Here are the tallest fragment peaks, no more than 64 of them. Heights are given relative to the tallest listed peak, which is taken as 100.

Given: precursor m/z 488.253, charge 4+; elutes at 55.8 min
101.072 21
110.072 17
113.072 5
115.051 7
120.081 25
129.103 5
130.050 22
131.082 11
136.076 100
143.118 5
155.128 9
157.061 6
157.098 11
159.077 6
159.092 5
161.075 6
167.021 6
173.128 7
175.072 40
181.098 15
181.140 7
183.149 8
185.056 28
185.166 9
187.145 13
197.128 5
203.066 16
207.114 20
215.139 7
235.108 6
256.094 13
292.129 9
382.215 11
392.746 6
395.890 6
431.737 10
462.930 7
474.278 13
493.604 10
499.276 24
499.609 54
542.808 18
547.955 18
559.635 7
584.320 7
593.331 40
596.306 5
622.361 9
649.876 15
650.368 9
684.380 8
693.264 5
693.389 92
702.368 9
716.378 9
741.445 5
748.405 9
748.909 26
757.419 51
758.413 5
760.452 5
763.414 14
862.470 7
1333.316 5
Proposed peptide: DSAYQSITHYR(+6.02)PVSASR(+6.02)
Est. probability: 0.99
Modified residues: a heavy SILAC label on R11 and a heavy SILAC label on R17
Theoretical neutral mass: 1948.9794 Da
Bond coverage: 11 of 16
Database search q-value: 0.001
Protein match: Emerin (EMD, P50402)
Species: Homo sapiens
Precursor neutral mass: 1948.983 Da
Ions assigned:
181.140	y1
622.361	y6
392.746	y7++
474.278	y8++
542.808	y9++
593.331	y10++
395.890	y10+++
649.876	y11++
693.389	y12++
757.419	y13++
559.635	y14+++
203.066	b2
584.320	y10-H2O++
684.380	y12-H2O++
748.909	y13-NH3++
185.056	b2-H2O
256.094	b3-H2O
175.072	a2
131.082	SA-CO internal
159.077	SA internal
187.145	IT-CO internal
197.128	PV internal
207.114	AY-CO internal
215.139	IT internal
235.108	AY internal
292.129	YQ internal
101.072	imm. Q
110.072	imm. H
136.076	imm. Y

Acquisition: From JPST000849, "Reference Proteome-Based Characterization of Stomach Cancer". This sample is of Homo sapiens origin. Enzyme used for proteolysis: trypsin. Recorded with HCD fragmentation (instrument: Q Exactive).